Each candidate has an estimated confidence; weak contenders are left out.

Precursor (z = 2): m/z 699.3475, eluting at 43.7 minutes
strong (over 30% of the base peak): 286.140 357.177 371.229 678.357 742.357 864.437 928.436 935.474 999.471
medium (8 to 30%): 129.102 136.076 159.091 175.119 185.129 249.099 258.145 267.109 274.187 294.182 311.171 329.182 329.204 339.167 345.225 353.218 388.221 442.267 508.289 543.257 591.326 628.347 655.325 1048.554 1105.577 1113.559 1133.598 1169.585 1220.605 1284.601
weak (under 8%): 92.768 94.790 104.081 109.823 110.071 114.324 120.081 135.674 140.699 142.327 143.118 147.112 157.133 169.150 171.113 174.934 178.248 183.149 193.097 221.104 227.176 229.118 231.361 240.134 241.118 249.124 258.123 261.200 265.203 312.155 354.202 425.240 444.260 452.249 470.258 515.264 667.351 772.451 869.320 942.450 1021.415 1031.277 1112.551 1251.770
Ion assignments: 175.119 (y_1 +R) | 274.187 (y_2 +V) | 345.225 (y_3 +A) | 508.289 (y_4 +Y) | 655.325 (y_5 +M(ox)) | 742.357 (y_6 +S) | 928.436 (y_7 +W) | 999.471 (y_8 +A) | 1112.551 (y_9 +L) | 1169.585 (y_10 +G) | 1284.601 (y_11 +N(deam)) | 229.118 (b_2 +LN(deam)) | 286.140 (b_3 +G) | 470.258 (b_5 +LA) | 591.326 (y_5-CH4SO) | 678.357 (y_6-CH4SO) | 864.437 (y_7-CH4SO) | 935.474 (y_8-CH4SO) | 1048.554 (y_9-CH4SO) | 1105.577 (y_10-CH4SO) | 1220.605 (y_11-CH4SO) | 452.249 (b_5-H2O) | 258.145 (a_3) | 442.267 (a_5) | 667.351 (precursor-CH4SO++) | 357.177 (internal-N(deam)GLA) | 136.076 (imm(Y)) | 159.091 (imm(W))
Leading candidate: LN(deam)GLAWSM(ox)YAVR (confidence 0.99)
PTMs: deamidation on N2 and oxidation on M8
Formula: C63H96N16O18S
Calculated monoisotopic mass: 1396.6809 Da
Explained intensity: 66%
Bond coverage: 11 of 11
Neutral mass: 1396.680 Da
Stretches of unproven order: none

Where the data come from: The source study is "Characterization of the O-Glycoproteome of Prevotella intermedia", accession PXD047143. Taxonomy: Prevotella intermedia ATCC 25611 = DSM 20706. Recorded for this sample: strain: ATCC 25611. The proteins had been digested by trypsin. Run on Orbitrap Fusion Lumos.